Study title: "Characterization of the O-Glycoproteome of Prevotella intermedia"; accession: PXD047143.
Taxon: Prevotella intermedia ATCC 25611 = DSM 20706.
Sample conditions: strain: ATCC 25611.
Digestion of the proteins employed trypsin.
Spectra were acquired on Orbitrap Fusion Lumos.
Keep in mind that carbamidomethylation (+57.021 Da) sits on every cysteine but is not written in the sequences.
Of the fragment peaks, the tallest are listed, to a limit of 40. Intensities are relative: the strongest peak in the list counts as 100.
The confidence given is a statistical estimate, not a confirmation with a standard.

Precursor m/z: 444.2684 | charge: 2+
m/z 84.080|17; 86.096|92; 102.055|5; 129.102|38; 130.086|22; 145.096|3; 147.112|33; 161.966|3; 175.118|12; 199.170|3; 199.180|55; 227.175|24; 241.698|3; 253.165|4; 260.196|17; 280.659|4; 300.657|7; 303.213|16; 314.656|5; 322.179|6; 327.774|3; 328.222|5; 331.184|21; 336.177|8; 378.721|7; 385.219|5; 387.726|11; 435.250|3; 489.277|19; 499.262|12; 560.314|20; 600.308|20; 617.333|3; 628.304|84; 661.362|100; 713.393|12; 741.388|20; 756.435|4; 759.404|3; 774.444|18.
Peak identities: y1 +R (175.118); y2 +K (303.213); y4 +GE (489.277); y5 +A (560.314); y5^2 (280.659); y6 +T (661.362); y6^2 (331.184); y7 +L (774.444); y7^2 (387.726); b2 +IL (227.175); b3 +T (328.222); y6-H2O^2 (322.179); y7-H2O (756.435); y7-H2O^2 (378.721); a2 (199.180); immonium K-NH3 (84.080); immonium L/I (86.096); immonium E (102.055)
Leading candidate: ILTAGEKR
How sure: 99%
Elemental formula: C38H70N12O12
Share of listed intensity explained: 58%
Protein: ATP-dependent zinc metalloprotease FtsH (ftsH, A0A2G9IGA4)
Measured neutral mass: 886.522 Da
Likely interfering peptide: IRDNELK (2+), giving y1 (147.112); y2 (260.196); b3 (385.219); b4 (499.262); b5 (628.304); b6 (741.388)